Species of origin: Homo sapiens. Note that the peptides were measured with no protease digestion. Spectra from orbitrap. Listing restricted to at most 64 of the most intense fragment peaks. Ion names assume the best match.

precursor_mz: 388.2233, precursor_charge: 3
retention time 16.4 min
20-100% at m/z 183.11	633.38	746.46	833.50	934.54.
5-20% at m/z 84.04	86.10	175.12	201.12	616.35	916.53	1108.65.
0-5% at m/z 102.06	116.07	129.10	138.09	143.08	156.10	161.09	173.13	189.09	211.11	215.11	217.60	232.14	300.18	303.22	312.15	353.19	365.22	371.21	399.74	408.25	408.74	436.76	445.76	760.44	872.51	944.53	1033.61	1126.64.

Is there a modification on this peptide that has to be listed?
No, nothing to report.

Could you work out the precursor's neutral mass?
That works out to 1161.648 Da: (m/z − 1.00728) × 3.

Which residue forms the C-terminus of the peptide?
Arginine, written R.

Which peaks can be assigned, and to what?
m/z 84.04: Imm-E-H2O
m/z 86.10: Imm-L/I
m/z 102.06: a1
m/z 161.09: internal TS-CO
m/z 175.12: y1
m/z 189.09: internal TS
m/z 201.12: a2
m/z 211.11: b2-H2O
m/z 303.22: y2
m/z 312.15: b3-H2O
m/z 365.22: y6-NH3^2
m/z 408.25: y7-H2O^2
m/z 408.74: y7-NH3^2
m/z 616.35: y5-NH3
m/z 633.38: y5
m/z 746.46: y6
m/z 833.50: y7
m/z 916.53: y8-H2O
m/z 934.54: y8
m/z 1033.61: y9

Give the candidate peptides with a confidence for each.
EVTSISSRKR (confident, 99%)

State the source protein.
CREB3 regulatory factor (CREBRF, Q8IUR6), residues 419 to 428.